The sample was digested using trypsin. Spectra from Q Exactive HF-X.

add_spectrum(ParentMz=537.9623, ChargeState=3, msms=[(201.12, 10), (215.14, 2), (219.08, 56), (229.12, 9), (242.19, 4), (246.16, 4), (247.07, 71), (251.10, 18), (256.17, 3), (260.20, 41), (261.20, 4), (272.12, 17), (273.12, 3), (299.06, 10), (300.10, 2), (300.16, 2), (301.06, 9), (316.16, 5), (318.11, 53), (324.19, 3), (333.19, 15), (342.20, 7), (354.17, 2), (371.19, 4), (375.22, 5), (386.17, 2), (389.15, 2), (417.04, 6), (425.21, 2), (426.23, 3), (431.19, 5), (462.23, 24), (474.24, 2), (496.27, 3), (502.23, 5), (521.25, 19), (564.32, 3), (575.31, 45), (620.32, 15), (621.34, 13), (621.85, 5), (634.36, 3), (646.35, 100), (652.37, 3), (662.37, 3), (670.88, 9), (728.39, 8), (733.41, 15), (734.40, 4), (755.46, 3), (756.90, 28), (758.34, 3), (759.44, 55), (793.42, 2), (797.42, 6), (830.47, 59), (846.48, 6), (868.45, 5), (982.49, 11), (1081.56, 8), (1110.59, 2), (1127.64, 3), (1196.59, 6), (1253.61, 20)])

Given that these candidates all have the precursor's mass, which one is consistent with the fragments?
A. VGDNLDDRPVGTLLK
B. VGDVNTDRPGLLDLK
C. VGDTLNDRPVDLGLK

Pick B, VGDVNTDRPGLLDLK.

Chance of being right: 99%
Ion assignments: 260.20 (y2) | 272.12 (b3) | 371.19 (b4) | 375.22 (y3) | 564.32 (y10²⁺) | 621.34 (y11²⁺) | 662.37 (y12-NH3²⁺) | 670.88 (y12²⁺) | 728.39 (y13²⁺) | 755.46 (y7) | 756.90 (y14²⁺) | 1110.59 (y10-NH3) | 1127.64 (y10)